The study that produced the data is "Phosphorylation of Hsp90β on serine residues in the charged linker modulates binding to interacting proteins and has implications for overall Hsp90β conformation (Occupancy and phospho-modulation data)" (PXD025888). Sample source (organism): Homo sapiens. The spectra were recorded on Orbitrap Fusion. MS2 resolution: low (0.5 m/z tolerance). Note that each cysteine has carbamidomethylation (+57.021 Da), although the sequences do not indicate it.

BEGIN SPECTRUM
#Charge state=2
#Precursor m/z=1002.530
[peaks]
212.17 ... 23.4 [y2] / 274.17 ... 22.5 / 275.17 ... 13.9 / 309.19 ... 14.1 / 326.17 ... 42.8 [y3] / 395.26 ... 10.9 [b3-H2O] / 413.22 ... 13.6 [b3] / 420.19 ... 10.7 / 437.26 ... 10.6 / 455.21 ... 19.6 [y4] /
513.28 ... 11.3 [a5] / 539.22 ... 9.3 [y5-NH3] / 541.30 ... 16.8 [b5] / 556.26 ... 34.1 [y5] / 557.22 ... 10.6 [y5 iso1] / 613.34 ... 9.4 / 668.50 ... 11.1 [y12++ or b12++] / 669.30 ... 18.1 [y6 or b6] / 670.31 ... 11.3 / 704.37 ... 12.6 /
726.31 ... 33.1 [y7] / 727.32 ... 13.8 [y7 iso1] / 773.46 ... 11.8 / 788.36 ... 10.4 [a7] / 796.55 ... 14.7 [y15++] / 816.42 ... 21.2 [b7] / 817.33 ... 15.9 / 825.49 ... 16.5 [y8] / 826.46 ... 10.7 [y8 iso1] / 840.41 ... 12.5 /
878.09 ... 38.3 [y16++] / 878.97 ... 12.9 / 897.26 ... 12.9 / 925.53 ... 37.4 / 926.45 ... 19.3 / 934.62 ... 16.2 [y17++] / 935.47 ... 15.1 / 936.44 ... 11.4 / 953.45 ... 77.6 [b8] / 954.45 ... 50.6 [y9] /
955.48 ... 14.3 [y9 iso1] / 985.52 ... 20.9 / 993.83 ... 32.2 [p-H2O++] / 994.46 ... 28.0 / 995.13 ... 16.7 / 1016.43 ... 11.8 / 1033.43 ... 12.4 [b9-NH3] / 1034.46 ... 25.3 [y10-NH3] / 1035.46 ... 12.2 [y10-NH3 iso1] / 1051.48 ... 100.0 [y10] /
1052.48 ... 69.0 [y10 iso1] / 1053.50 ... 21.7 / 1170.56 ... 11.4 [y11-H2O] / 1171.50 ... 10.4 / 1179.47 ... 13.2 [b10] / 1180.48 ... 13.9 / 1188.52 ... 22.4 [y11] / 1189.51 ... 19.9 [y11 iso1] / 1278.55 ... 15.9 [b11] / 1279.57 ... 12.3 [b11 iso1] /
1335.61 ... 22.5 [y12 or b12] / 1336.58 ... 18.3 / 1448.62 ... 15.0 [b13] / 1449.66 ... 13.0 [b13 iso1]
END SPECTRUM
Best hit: K(+8)LYGAQFHPEVGLTENGK(+8), near certain, 99%
Mods: a heavy SILAC label on K1 and a heavy SILAC label on K18; Formula: C78[13C]12H138N20[15N]4O27; Theoretical neutral mass: 2003.0447 Da; Matched intensity: 70%; Bonds covered: 13 of 17; Protein's organism: Homo sapiens; Residues the ladder does not order: G4-A5, Q6-F7, G12-L13, G17-K18